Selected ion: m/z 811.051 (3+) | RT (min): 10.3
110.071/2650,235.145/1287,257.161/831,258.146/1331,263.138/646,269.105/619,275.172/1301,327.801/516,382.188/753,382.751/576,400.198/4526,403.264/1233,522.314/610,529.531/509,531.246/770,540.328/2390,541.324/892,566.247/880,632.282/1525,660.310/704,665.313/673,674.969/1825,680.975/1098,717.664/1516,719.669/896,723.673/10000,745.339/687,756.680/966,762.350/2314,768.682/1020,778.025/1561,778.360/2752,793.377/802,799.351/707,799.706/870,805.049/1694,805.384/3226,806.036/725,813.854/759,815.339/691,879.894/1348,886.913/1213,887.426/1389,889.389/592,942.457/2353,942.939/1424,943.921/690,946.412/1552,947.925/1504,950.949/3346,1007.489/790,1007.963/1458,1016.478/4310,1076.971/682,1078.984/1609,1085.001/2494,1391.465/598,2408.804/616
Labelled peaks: 275.172: y2 | 403.264: y3 | 540.328: y4 | 942.457: y8 | 886.913: y15(2+) | 950.949: y16(2+) | 1016.478: y17(2+) | 1085.001: y18(2+) | 723.673: y18(3+) | 778.025: y19(3+) | 263.138: b2 | 400.198: b3 | 531.246: b4 | 745.339: b12(2+) | 946.412: b16(2+) | 1078.984: b18(2+) | 257.161: y2-H2O | 258.146: y2-NH3 | 522.314: y4-H2O | 1007.963: y17-NH3(2+) | 382.188: b3-H2O | 879.894: b15-H2O(2+) | 235.145: a2 | 805.049: p-H2O(3+) | 805.384: p-NH3(3+) | 269.105: int HM | 110.071: immonium H | 778.360: y19(3+) isotope
Ranked matches:
1) VYHMQEEVTRTDASEDHKQK (confidence 90%)
Modifications: none | Elemental formula: C101H159N31O37S | Calculated monoisotopic mass: 2430.1234 Da | Matched intensity: 67% | Backbone bonds with an ion: 9 of 19 | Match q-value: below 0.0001 | Source protein: DUF4254 domain-containing protein (Celly_1367, F0RHF2) | Organism: Cellulophaga lytica | Observed mass: 2430.131 Da

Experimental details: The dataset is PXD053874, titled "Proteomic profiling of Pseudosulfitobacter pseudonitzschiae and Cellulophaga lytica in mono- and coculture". The study covers Cellulophaga lytica and Pseudosulfitobacter pseudonitzschiae. Experimental condition: material: cells from agar colonies; medium: RMAR agar (1.2% agar). Peptides were generated by digestion with trypsin. Fragmentation was carried out by HCD, with Orbitrap Exploris 480 as the instrument.